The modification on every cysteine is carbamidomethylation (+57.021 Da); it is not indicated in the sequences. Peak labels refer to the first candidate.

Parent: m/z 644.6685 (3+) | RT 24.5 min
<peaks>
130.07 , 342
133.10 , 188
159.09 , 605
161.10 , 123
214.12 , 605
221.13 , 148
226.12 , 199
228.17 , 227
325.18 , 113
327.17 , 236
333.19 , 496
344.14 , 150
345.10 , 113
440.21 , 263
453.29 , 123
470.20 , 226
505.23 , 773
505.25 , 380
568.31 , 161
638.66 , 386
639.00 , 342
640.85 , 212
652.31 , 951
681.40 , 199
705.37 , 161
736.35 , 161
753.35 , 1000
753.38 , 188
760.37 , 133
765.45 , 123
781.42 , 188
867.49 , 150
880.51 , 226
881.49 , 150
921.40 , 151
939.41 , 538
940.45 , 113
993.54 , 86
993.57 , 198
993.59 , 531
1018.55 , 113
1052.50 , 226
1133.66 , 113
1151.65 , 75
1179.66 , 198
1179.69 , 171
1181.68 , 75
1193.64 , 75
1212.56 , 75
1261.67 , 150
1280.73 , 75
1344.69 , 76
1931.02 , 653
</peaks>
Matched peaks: 333.19 y3; 505.23 y5; 652.31 y6; 753.35 y7; 1052.50 y9; 214.12 b2; 765.45 b7; 993.57 b9; 1179.66 b10; 640.85 b11++; 325.18 b6-NH3++; 1151.65 a10; 638.66 parent-H2O+++; 639.00 parent-NH3+++; 226.12 internal PQ; 440.21 internal PQVD; 159.09 W immonium
Top hit: VNVKPQVDLWTFGDTGR
P(correct): 0.99
Also possible: none in contention
Monoisotopic mass: 1930.9901 Da
Intensity explained: 49%
Backbone bonds with an ion: 8 of 16
Neutral mass: 1930.984 Da
Residues whose order the peaks leave open: V1-N2, V3-V7, G13-D14, T15-R17

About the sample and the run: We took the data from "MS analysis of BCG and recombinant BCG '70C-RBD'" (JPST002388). Recorded for this sample: organism: Mycobacterium bovis BCG; medium: Sauton medium; extract: SDS-PAGE gel band, in-gel trypsin digest. Proteins were subjected to digestion with trypsin. For these measurements the instrument was TripleTOF 5600.